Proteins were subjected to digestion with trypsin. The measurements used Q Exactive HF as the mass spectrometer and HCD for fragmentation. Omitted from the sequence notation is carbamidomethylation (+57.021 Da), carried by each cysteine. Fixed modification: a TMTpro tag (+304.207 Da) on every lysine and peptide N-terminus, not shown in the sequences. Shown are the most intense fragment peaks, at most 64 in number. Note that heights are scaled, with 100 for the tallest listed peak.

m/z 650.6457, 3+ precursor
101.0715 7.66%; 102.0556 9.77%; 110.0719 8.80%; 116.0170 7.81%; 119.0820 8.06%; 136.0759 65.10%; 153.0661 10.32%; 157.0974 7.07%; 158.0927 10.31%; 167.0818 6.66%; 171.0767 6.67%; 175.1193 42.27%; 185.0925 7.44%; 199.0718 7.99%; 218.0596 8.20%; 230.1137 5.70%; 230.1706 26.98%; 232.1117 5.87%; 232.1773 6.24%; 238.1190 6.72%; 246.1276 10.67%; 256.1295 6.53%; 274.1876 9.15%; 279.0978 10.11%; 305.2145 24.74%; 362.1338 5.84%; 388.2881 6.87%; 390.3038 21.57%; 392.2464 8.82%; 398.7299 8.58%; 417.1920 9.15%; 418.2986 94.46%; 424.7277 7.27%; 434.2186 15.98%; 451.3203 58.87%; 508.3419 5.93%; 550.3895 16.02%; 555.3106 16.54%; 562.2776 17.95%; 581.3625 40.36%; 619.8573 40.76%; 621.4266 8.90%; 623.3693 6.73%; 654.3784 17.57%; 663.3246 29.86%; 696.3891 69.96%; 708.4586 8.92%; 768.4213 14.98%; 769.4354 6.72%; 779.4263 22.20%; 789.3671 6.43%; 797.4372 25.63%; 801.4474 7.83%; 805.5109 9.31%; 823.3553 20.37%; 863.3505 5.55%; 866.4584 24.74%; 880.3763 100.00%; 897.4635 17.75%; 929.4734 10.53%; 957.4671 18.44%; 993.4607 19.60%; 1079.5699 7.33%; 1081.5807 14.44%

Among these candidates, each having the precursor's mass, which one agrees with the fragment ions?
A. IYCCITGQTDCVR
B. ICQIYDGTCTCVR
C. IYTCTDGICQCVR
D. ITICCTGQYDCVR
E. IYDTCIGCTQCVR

E: IYDTCIGCTQCVR.

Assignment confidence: 99%
Assigned peaks:
- y(1), 175.1193
- y(2), 274.1876
- y(3), 434.2186
- y(4), 562.2776
- y(5), 663.3246
- y(6), 823.3553
- y(7), 880.3763
- y(8), 993.4607
- b(1), 418.2986
- b(2), 581.3625
- b(3), 696.3891
- b(4), 797.4372
- b(5), 957.4671
- y(1)-NH3, 158.0927
- y(3)-NH3, 417.1920
- y(7)-NH3, 863.3505
- b(4)-H2O, 779.4263
- a(1), 390.3038
- a(5), 929.4734
- GC internal, 218.0596
- TQ internal, 230.1137
- YD internal, 279.0978
- Imm-Q, 101.0715
- Imm-Y, 136.0759
- cleaved tag, 305.2145